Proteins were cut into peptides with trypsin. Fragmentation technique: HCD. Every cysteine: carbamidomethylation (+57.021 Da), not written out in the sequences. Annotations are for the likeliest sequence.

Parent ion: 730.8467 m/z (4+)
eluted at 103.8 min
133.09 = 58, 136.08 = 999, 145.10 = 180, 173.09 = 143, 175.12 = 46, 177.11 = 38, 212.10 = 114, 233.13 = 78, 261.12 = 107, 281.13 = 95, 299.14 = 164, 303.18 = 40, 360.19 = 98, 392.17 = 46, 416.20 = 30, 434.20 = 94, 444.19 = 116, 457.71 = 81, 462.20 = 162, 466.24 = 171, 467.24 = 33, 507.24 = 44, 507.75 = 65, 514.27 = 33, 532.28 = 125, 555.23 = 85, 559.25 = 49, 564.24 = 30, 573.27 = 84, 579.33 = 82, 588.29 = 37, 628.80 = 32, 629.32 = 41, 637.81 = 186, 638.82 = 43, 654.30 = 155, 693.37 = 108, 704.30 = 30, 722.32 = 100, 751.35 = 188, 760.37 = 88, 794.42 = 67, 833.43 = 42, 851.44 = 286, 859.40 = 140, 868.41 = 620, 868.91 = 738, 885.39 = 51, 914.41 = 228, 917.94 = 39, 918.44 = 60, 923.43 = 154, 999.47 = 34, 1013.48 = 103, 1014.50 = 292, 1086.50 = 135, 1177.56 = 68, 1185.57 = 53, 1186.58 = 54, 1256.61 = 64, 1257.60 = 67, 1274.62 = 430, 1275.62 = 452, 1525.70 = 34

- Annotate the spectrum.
  175.12 y1 +R, 303.18 y2 +Q, 466.24 y3 +Y, 579.33 y4 +L, 693.37 y5 +N, 794.42 y6 +T, 851.44 y7 +G, 1014.50 y8 +Y, 507.75 y8(2+), 1177.56 y9 +Y, 1274.62 y10 +P, 637.81 y10(2+), 868.41 y14(2+), 917.94 y15(2+) +V, 999.47 y16(2+) +Y, 173.09 b2 +TA, 532.28 b5 +PYV, 760.37 b7 +PM, 923.43 b8 +Y, 1086.50 b9 +Y, 1185.57 b10 +V, 833.43 y7-H2O, 1256.61 y10-H2O, 1257.60 y10-NH3, 628.80 y10-H2O(2+), 859.40 y14-H2O(2+), 514.27 b5-H2O, 145.10 a2, 212.10 internal-PN, 233.13 internal-PY-CO, 261.12 internal-PY, 281.13 internal-PNS-H2O, 299.14 internal-PNS, 360.19 internal-PYV, 392.17 internal-PMY, 462.20 internal-PNSY, 555.23 internal-PMYY, 559.25 internal-PNSYP, 588.29 internal-PYVPM, 654.30 internal-PMYYV, 722.32 internal-PNSYPY, 751.35 internal-PYVPMY, 136.08 immonium Y, 868.91 y14(2+)+i, 918.44 y15(2+)+i, 1186.58 b10+i, 1275.62 y10+i

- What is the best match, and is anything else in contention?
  {"TAPYVPMYYVPNSYPYYGTNLYQR": 0.99}